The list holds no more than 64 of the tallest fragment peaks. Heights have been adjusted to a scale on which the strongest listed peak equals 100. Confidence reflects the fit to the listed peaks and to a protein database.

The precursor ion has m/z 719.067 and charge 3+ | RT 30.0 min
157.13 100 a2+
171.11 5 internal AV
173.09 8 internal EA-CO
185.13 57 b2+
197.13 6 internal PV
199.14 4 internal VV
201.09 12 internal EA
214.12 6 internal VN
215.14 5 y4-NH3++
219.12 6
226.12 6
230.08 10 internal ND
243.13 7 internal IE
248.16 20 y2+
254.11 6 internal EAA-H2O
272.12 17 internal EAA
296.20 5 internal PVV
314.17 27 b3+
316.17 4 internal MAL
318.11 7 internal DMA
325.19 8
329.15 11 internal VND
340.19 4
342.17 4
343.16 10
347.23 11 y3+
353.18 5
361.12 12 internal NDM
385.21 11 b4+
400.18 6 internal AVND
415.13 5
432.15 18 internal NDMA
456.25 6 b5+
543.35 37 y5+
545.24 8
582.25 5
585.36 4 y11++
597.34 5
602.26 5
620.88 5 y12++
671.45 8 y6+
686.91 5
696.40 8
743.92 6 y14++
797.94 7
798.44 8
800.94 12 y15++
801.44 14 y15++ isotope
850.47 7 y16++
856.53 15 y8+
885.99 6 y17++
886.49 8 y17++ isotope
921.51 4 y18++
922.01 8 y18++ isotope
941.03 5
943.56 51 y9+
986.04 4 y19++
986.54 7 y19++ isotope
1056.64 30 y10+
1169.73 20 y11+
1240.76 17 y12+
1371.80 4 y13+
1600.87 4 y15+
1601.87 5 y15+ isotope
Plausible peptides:
#1 AIEAAVNDMALISGQKPVVTK | 99%
Explained intensity: 86%; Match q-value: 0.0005; From protein: Large ribosomal subunit protein uL5 (rplE, A3DJI4); Species: Acetivibrio thermocellus; Neutral mass: 2154.179 Da; Order not fixed by the main ion series: A1-I2, G14-Q15, P17-V18, T20-K21

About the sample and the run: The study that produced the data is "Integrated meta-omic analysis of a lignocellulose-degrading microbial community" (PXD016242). Recorded for this sample: organism: SEM1b microbial consortium (Ruminiclostridium thermocellum, Coprothermobacter proteolyticus, Methanothermobacter thermautotrophicus and others); material: cells from culture; medium: spruce cellulose medium; time: 13 h. The enzyme used for digestion was trypsin. The mass spectrometer used was Q Exactive, with HCD as the fragmentation method.